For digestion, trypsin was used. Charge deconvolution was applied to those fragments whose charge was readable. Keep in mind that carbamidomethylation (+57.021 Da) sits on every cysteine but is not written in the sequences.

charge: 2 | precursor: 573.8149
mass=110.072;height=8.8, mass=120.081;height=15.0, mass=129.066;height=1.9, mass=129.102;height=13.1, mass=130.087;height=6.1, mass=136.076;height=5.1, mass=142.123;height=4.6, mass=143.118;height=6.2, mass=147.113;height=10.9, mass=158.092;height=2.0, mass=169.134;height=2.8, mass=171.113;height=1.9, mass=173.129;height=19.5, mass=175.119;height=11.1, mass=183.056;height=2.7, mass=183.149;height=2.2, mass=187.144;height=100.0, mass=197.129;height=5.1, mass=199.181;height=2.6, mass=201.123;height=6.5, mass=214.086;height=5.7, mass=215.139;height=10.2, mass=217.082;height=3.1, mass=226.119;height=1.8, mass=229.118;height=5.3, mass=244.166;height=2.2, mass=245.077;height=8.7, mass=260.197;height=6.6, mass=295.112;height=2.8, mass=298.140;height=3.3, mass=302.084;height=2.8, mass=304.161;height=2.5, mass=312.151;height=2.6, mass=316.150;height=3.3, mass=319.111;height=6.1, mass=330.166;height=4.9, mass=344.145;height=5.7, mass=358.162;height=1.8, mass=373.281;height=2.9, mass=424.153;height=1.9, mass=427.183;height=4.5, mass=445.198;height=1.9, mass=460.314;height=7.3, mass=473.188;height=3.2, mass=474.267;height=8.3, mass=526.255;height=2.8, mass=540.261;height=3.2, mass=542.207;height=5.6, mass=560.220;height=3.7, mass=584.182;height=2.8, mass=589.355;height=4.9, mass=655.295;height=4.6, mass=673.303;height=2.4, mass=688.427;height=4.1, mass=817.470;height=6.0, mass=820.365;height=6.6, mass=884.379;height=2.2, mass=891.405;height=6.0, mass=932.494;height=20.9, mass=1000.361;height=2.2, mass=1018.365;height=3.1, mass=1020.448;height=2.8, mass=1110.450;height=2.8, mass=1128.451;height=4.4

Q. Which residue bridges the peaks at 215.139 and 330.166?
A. The separation is 115.027, consistent with aspartate (D) at residue mass 115.027.

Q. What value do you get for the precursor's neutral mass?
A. Take the m/z, subtract 1.00728, multiply what remains by 2, and you get 1145.615 Da.

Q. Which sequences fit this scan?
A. TIDEVESLIK
ID confidence: 99%

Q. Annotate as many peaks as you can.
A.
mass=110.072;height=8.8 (?), mass=120.081;height=15.0 (?), mass=129.066;height=1.9 (?), mass=129.102;height=13.1 (y1-H2O), mass=130.087;height=6.1 (y1-NH3), mass=136.076;height=5.1 (?), mass=142.123;height=4.6 (?), mass=143.118;height=6.2 (?), mass=147.113;height=10.9 (y1), mass=158.092;height=2.0 (?), mass=169.134;height=2.8 (?), mass=171.113;height=1.9 (?), mass=173.129;height=19.5 (int(SL-CO)), mass=175.119;height=11.1 (?), mass=183.056;height=2.7 (?), mass=183.149;height=2.2 (?), mass=187.144;height=100.0 (a2), mass=197.129;height=5.1 (b2-H2O), mass=199.181;height=2.6 (?), mass=201.123;height=6.5 (int(SL)), mass=214.086;height=5.7 (?), mass=215.139;height=10.2 (b2), mass=217.082;height=3.1 (int(ES)), mass=226.119;height=1.8 (?), mass=229.118;height=5.3 (int(ID)), mass=244.166;height=2.2 (?), mass=245.077;height=8.7 (int(DE)), mass=260.197;height=6.6 (y2), mass=295.112;height=2.8 (?), mass=298.140;height=3.3 (int(VES-H2O)), mass=302.084;height=2.8 (?), mass=304.161;height=2.5 (?), mass=312.151;height=2.6 (?), mass=316.150;height=3.3 (int(VES)), mass=319.111;height=6.1 (?), mass=330.166;height=4.9 (b3), mass=344.145;height=5.7 (int(DEV)), mass=358.162;height=1.8 (int(IDE)), mass=373.281;height=2.9 (y3), mass=424.153;height=1.9 (?), mass=427.183;height=4.5 (?), mass=445.198;height=1.9 (?), mass=460.314;height=7.3 (y4), mass=473.188;height=3.2 (int(DEVE)), mass=474.267;height=8.3 (?), mass=526.255;height=2.8 (?), mass=540.261;height=3.2 (b5-H2O), mass=542.207;height=5.6 (?), mass=560.220;height=3.7 (?), mass=584.182;height=2.8 (?), mass=589.355;height=4.9 (y5), mass=655.295;height=4.6 (?), mass=673.303;height=2.4 (?), mass=688.427;height=4.1 (y6), mass=817.470;height=6.0 (y7), mass=820.365;height=6.6 (?), mass=884.379;height=2.2 (?), mass=891.405;height=6.0 (?), mass=932.494;height=20.9 (y8), mass=1000.361;height=2.2 (?), mass=1018.365;height=3.1 (?), mass=1020.448;height=2.8 (?), mass=1110.450;height=2.8 (?), mass=1128.451;height=4.4 (?)

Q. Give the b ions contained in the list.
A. b2 and b3.

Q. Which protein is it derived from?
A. Spectrin beta chain, non-erythrocytic 2 (LOC118267743, A0A9R0DMT1, Spodoptera frugiperda), residues 2048 to 2057; number of other genes with the same peptide: 2.